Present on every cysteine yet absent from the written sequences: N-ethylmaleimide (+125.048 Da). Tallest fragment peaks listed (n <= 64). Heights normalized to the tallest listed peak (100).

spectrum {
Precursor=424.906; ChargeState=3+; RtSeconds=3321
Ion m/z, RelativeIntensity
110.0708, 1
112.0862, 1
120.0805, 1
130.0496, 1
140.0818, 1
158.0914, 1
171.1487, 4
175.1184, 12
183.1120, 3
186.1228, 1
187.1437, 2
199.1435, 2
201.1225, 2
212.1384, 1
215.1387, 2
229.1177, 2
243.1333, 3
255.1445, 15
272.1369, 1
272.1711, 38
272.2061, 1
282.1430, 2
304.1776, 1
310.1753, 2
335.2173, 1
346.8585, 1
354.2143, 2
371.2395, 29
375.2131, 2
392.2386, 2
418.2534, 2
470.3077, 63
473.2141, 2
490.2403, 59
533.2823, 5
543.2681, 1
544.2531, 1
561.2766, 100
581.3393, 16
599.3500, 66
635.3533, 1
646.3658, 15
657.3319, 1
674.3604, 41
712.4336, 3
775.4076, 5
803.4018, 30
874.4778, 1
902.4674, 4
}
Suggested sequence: RFADALEVVPR (confident, 99%)
Modifications: none; Elemental formula: C57H93N17O16; Intensity explained: 96%; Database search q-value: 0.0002; Precursor neutral mass: 1271.696 Da
Assigned peaks: imm(R-NH3) = 112.0862; imm(F) = 120.0805; y1-NH3 = 158.0914; int VV-CO = 171.1487; y1 = 175.1184; y3 2+ = 186.1228; int VV = 199.1435; int EV-CO = 201.1225; int LE-CO = 215.1387; int EV = 229.1177; int LE = 243.1333; y2-NH3 = 255.1445; b5-H2O 2+ = 272.1369; y2 = 272.1711; b2 = 304.1776; y3-NH3 = 354.2143; y3 = 371.2395; b3 = 375.2131; y7 2+ = 392.2386; y4 = 470.3077; b4-NH3 = 473.2141; b4 = 490.2403; a5 = 533.2823; b5-H2O = 543.2681; b5-NH3 = 544.2531; b5 = 561.2766; y5-H2O = 581.3393; y5 = 599.3500; a6 = 646.3658; b6-NH3 = 657.3319; b6 = 674.3604; y6 = 712.4336; a7 = 775.4076; b7 = 803.4018; a8 = 874.4778; b8 = 902.4674

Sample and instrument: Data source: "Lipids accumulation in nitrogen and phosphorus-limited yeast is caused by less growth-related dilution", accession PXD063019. Organisms in this study: Yarrowia lipolytica and Rhodotorula toruloides. The sample: strain: IFO0880; material: cells; method: label-free data-dependent acquisition, Orbitrap Fusion Lumos. Protein cleavage by trypsin. These are HCD spectra.